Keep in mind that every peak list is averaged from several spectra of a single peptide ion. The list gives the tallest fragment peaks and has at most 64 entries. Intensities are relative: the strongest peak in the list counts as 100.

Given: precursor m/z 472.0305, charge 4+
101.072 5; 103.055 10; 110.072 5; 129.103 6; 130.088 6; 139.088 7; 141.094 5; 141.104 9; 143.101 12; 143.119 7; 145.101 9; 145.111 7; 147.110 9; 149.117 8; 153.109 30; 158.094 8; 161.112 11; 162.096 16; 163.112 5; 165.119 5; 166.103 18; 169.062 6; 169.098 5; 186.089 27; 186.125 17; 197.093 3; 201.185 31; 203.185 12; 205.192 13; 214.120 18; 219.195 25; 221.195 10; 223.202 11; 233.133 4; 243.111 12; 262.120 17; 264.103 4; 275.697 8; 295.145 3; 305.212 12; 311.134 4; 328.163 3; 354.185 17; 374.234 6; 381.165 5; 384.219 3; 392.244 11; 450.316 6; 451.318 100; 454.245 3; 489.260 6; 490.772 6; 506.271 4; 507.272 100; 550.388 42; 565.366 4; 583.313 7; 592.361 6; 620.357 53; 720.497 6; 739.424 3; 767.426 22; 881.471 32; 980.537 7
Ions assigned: 451.32 [y1]; 550.39 [y2]; 275.70 [y2(2+)]; 720.50 [y4]; 392.24 [b1]; 507.27 [b2]; 620.36 [b3]; 767.43 [b4]; 881.47 [b5]; 980.54 [b6]; 489.26 [b2-H2O]; 592.36 [a3]; 739.42 [a4]; 158.09 [int(NA-CO)]; 186.09 [int(NA)]; 186.13 [int(NV-CO)]; 214.12 [int(NV)]; 243.11 [int(NAG)]; 262.12 [int(FN)]; 328.16 [int(NVN)]; 305.21 [cleaved tag]
Ranking:
- [iTRAQ8plex]-SDLFNVNAGIVK[iTRAQ8plex] (confident, 99%)
Modifications: an iTRAQ 8-plex tag on the N-terminus and an iTRAQ 8-plex tag on K12
Calculated monoisotopic mass: 1884.0930 Da
Intensity explained: 57%
Cleavages seen: 9 of 11
Protein's organism: Escherichia coli
Residues whose order the peaks leave open: N7-A8, G9-I10

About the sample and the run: The sample was sourced from Escherichia coli. Method used for fragmentation: HCD.